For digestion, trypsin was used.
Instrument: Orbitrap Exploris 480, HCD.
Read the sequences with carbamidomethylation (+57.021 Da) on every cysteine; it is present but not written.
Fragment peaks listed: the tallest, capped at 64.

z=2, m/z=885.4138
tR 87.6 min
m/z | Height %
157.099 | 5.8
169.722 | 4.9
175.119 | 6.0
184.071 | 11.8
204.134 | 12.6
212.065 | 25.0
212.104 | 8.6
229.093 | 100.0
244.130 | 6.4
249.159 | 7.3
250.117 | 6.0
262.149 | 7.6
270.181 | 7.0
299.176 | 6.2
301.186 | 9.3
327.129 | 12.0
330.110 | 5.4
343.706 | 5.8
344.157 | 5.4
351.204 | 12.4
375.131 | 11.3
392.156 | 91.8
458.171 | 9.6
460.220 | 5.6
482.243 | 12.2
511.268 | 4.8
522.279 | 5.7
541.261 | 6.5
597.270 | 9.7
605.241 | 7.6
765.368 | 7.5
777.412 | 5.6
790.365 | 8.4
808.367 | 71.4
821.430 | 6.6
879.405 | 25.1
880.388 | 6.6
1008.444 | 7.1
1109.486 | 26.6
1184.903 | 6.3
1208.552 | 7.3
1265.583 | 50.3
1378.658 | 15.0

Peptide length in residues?
16 residues.

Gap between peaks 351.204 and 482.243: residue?
Gap 131.039: methionine (M), residue mass 131.040.

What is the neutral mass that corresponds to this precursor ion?
1768.813 Da, found by subtracting 1.00728 from the m/z and multiplying the difference by 2.

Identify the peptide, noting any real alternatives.
NNYIGVTEAPNDMFGK (confidence 99%)

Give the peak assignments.
internal GV at 157.099, y2 at 204.134, b2-NH3 at 212.065, internal PN at 212.104, b2 at 229.093, internal IGV at 270.181, internal PND at 327.129, y3 at 351.204, b3-NH3 at 375.131, b3 at 392.156, internal PNDM at 458.171, y4 at 482.243, y5 at 597.270, internal PNDMF at 605.241, y7 at 808.367, y8 at 879.405, y9 at 1008.444, y10 at 1109.486, y11 at 1208.552, y12 at 1265.583, y13 at 1378.658